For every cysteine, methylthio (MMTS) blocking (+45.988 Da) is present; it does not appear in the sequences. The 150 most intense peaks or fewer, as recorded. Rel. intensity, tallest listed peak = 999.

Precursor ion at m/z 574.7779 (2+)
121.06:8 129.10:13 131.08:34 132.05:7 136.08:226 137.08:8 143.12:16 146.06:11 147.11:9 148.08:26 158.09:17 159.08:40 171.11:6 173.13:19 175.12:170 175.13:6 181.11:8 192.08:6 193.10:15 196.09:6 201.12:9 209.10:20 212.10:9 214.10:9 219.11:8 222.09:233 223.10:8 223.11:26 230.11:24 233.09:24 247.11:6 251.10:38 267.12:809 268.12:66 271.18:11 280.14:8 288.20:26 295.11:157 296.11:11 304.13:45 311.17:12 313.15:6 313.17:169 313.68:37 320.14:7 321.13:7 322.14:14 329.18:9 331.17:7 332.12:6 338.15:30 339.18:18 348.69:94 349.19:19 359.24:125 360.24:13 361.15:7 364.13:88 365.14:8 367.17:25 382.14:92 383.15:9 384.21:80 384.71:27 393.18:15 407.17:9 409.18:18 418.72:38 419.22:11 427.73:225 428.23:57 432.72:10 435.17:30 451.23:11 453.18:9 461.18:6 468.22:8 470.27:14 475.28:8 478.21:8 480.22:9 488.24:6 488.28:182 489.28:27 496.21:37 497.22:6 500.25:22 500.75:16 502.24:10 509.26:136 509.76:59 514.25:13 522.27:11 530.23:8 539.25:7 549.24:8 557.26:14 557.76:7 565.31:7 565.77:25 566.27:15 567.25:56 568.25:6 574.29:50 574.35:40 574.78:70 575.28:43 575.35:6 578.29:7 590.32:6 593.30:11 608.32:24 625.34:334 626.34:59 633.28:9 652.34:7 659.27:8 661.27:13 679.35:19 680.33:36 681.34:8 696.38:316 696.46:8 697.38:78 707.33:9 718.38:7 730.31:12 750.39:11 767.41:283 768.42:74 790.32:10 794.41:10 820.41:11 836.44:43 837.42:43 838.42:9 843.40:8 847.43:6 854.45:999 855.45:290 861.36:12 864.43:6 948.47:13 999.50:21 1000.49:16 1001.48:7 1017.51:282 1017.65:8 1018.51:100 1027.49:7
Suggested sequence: MYSAAHEAIR, high, 99%
Modified residues: none | Calculated mass: 1147.5444 Da | Error: -2.8 ppm | Intensity explained: 86% | Cleavages seen: 9 of 9 | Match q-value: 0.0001 | Stretches of unproven order: none
Explained peaks:
  854.45 y8
  267.12 a2
  625.34 y5
  696.38 y6
  855.45 y8 iso1
  767.41 y7
  1017.51 y9
  136.08 immonium Y
  427.73 y8^2
  488.28 y4
  175.12 y1
  313.17 y5^2
  295.11 b2
  509.26 y9^2
  359.24 y3
  1018.51 y9 iso1
  348.69 y6^2
  382.14 b3
  364.13 b3-18
  384.21 y7^2
  697.38 y6 iso1
  768.42 y7 iso1
  574.78 parent^2
  268.12 a2 iso1
  509.76 y9^2 iso1
  626.34 y5 iso1
  428.23 y8^2 iso1
  575.28 parent^2 iso1
  836.44 y8-18
  837.42 y8-17
  159.08 internal SA
  251.10 internal YS
  418.72 y8-18^2
  313.68 y5^2 iso1
  131.08 internal SA-28
  338.15 internal AHE
  435.17 b4-18
  384.71 y7^2 iso1
  489.28 y4 iso1
  288.20 y2
  223.11 internal YS-28
  367.17 internal SAAH
  565.77 parent-18^2
  230.11 internal SAA
  608.32 y5-17
  233.09 internal YS-18
  500.25 y9-18^2
  999.50 y9-18
  209.10 internal AH
  349.19 y6^2 iso1
  679.35 y6-17
  409.18 internal AAHE
  158.09 y1-17
  500.75 y9-18^2 iso1
  393.18 internal YSAA
  566.27 parent-18^2 iso1
  470.27 y4-18
  322.14 b6-18^2
  661.27 b6
  360.24 y3 iso1
  861.36 b8
  296.11 b2 iso1
  750.39 y7-17
  419.22 y8-18^2 iso1
  271.18 y2-17
  451.23 internal HEAI
  790.32 b7
  633.28 a6
  212.10 internal SAA-18
  838.42 y8-17 iso1
  383.15 b3 iso1
  453.18 b4
  280.14 internal AAH
  181.11 internal AH-28
  365.14 b3-18 iso1
  137.08 immonium Y iso1
  320.14 internal AHE-18

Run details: Source organism: Marchantia polymorpha. The proteins underwent trypsin digestion. The instrument in this experiment was Orbitrap Exploris 480; ions were fragmented by HCD.